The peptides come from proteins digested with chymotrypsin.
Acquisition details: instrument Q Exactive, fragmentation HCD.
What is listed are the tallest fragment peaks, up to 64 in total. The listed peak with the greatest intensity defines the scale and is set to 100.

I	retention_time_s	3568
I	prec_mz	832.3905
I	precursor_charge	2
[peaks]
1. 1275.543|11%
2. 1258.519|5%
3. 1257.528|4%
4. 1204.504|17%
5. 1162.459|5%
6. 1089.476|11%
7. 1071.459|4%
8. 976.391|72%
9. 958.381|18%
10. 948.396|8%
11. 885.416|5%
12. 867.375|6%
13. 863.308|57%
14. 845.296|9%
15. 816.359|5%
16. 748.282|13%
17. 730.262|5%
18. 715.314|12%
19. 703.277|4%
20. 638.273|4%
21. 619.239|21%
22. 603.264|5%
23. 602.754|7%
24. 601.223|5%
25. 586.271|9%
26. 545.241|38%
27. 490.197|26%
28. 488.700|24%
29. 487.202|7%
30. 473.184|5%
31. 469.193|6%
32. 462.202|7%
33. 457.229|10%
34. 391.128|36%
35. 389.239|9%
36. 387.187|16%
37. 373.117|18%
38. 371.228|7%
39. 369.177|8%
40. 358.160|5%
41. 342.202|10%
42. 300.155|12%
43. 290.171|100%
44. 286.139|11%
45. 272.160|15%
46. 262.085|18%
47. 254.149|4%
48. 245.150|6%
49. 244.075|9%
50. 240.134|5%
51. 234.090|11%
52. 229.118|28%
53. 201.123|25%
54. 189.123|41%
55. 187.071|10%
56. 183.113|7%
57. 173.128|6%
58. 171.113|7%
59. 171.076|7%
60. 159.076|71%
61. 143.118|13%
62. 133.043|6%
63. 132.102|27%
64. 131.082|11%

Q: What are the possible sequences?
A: C(cam)TEVEEDLIDAVTGL
Posterior probability: 99%

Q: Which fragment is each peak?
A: {"y3": 290.171, "b8": 976.391, "internal-TG": 159.076, "b7": 863.308, "y2": 189.123, "b3": 391.128, "internal-EV": 229.118, "y1": 132.102, "b4": 490.197, "internal-VT": 201.123, "b5": 619.239, "b8-H2O": 958.381, "b2": 262.085, "b3-H2O": 373.117, "b10": 1204.504, "internal-DAVT": 387.187, "y3-H2O": 272.160, "b6": 748.282, "internal-IDA": 300.155, "b11": 1275.543, "internal-TG-CO": 131.082, "a2": 234.090, "b9": 1089.476, "internal-DAV": 286.139, "internal-DLID": 457.229, "internal-DLI": 342.202, "internal-DA": 187.071, "b2-H2O": 244.075, "y4": 389.239, "b7-H2O": 845.296, "a8": 948.396, "a4": 462.202, "internal-EVEE": 487.202, "internal-VT-H2O": 183.113, "y2-H2O": 171.113, "y4-H2O": 371.228, "internal-VT-CO": 173.128, "a1": 133.043, "internal-EVE": 358.160, "b5-H2O": 601.223, "internal-VEED": 473.184, "b9-H2O": 1071.459, "b11-H2O": 1257.528}

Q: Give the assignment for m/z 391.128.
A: Identity of m/z 391.128: b3 - the first 3 residues (CTE), charge 1+.